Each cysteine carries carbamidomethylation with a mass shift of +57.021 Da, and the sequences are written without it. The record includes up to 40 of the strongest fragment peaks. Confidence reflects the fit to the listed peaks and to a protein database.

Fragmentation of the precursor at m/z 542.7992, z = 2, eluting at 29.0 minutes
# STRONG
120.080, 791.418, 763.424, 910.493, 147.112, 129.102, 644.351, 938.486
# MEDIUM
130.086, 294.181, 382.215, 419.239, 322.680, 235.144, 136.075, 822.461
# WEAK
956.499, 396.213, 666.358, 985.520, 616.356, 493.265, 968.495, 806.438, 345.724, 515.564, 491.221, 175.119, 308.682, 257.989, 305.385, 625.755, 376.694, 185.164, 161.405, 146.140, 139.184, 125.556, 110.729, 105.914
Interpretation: VYRPQFFK
Reliability: very strong
Alternative assignments: none
Elemental formula: C54H77N13O11
Monoisotopic mass: 1083.5866 Da
Precursor mass error: -2.5 ppm
Explained intensity: 85%
Measured neutral mass: 1083.584 Da
Peaks accounted for: 120.080 = immonium F | 129.102 = y1-H2O | 130.086 = y1-NH3 | 136.075 = immonium Y | 147.112 = y1 | 235.144 = a2 | 294.181 = y2 | 322.680 = b5++ | 396.213 = b6++ | 419.239 = b3 | 493.265 = y7++ | 616.356 = a5 | 644.351 = b5 | 666.358 = y5 | 763.424 = a6 | 791.418 = b6 | 822.461 = y6 | 910.493 = a7 | 938.486 = b7 | 968.495 = y7-NH3 | 985.520 = y7

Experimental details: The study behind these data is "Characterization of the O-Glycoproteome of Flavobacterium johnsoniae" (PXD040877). The sample is from Flavobacterium johnsoniae UW101. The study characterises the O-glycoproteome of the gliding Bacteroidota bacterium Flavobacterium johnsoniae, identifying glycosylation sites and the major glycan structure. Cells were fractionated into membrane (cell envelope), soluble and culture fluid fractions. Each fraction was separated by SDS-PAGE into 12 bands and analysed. Conditions of this sample: strain: UW101; extract: SDS-PAGE gel bands, trypsin digest. Proteins were cut into peptides with trypsin. MS/MS acquired on Orbitrap Fusion Lumos.